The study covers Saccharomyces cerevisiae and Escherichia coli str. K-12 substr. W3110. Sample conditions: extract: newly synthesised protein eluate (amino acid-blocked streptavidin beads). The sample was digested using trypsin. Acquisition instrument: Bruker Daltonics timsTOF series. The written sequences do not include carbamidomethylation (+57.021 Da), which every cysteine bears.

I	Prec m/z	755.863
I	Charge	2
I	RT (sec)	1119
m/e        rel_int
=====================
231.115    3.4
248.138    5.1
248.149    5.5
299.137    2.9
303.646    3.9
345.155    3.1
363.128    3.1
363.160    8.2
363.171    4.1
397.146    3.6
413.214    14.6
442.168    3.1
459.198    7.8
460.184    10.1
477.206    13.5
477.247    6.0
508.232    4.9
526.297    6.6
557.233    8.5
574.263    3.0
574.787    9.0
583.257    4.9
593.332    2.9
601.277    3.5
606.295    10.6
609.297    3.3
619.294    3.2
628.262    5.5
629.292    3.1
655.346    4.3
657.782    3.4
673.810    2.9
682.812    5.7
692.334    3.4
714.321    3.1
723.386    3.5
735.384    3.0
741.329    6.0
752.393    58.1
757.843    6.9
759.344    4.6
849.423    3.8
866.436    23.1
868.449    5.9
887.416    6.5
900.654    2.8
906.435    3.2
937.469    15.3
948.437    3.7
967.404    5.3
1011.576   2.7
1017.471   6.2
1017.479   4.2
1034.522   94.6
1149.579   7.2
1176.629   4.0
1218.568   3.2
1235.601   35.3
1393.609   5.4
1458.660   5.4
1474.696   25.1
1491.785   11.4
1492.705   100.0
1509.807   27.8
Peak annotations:
413.214  y3
526.297  y4
655.346  y5
752.393  y6
866.436  y7
937.469  y8
1034.522  y9
574.787  y10²⁺
363.171  b3
477.206  b4
574.263  b5
759.344  b7
1235.601  b11
682.812  b12²⁺
849.423  y7-NH3
345.155  b3-H2O
459.198  b4-H2O
460.184  b4-NH3
557.233  b5-NH3
628.262  b6-NH3
741.329  b7-H2O
1218.568  b11-NH3
609.297  b11-H2O²⁺
673.810  b12-H2O²⁺
248.138  a2
299.137  int SNP
477.247  int PEIH
Putative peptide: QFSNPANPEIHEK
Assignment confidence: 99%
Theoretical neutral mass: 1509.7212 Da | Share of listed intensity explained: 53% | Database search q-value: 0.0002 | Protein match: Cysteine synthase A (cysK, P0ABK6) | Observed mass: 1509.711 Da | Specificity: one end was not made by the enzyme | Residues whose order the peaks leave open: Q1-S3